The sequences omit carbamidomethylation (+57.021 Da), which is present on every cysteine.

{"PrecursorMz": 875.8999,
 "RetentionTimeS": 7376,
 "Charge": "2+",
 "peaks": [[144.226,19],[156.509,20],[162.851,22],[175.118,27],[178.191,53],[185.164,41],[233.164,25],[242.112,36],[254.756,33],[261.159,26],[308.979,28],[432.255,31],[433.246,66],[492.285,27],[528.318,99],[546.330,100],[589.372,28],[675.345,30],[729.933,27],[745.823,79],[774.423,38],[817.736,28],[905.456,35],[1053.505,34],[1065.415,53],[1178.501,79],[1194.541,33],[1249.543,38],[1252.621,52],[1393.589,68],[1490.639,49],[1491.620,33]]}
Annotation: 175.118 = y1 | 1065.415 = y9 | 1178.501 = y10 | 1249.543 = y11 | 1393.589 = y13 | 1490.639 = y14 | 745.823 = y14^2 | 261.159 = b2 | 1053.505 = b11-NH3 | 233.164 = a2 | 242.112 = internal PGS
Best candidate: FIPGSALN(-17.03)GMVEMMDR, less likely
Neutral mass: 1749.785 Da

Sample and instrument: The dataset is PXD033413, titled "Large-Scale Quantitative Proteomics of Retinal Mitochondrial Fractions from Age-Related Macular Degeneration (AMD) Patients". Taxonomy: Homo sapiens. Sample details: material: retinal pigment epithelium, organelle-enriched fraction; clinical group: no AMD (Minnesota Grading System stage 1). The proteins were cleaved with trypsin. The spectra were recorded on Orbitrap Fusion Lumos.